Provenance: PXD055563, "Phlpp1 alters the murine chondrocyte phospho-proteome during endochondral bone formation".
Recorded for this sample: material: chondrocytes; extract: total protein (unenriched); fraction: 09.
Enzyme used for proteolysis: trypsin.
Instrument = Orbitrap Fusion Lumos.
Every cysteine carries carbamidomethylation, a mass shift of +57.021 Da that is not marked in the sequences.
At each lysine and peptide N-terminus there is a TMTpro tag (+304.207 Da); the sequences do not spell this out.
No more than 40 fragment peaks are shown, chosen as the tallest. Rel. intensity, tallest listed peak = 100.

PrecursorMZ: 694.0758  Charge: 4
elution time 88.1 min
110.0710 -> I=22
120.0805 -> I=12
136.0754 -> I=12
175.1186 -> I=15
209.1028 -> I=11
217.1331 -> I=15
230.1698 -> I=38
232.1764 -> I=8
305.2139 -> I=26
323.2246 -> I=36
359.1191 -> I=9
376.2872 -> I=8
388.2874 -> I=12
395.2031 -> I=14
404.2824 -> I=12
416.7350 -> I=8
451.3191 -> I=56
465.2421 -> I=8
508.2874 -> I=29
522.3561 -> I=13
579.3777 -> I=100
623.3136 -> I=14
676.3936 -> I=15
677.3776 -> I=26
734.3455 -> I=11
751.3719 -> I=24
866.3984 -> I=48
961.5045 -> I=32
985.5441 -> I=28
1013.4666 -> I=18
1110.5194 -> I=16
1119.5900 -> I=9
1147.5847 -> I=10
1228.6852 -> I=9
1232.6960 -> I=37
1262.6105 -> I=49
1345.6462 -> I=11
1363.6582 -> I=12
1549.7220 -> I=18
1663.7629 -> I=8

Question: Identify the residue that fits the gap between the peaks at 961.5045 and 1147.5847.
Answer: Gap of 186.0802 observed, consistent with residue mass 186.0793 for tryptophan (W).

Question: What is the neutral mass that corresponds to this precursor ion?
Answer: Subtract 1.00728 from the m/z and multiply the result by 4: 2772.274 Da.

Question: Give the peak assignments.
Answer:
175.1186 y1 +R
395.2031 y3 +YG
508.2874 y4 +I
623.3136 y5 +D
751.3719 y6 +Q
866.3984 y7 +D
1013.4666 y8 +F
1110.5194 y9 +P
416.7350 b5++
961.5045 b6 +E
1147.5847 b7 +W
1262.6105 b8 +D
1363.6582 b9 +T
1549.7220 b11 +EG
1663.7629 b12 +N
734.3455 y6-NH3
1345.6462 b9-H2O
1119.5900 a7
359.1191 internal DQD
110.0710 imm. H
120.0805 imm. F
136.0754 imm. Y
305.2139 intact tag

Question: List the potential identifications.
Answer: HATAFEWDTEGNPFDQDIYGR
Confidence in the match: very high, 99%

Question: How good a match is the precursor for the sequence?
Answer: Calculation gives m/z 694.0758, hence an error of 0.0 ppm.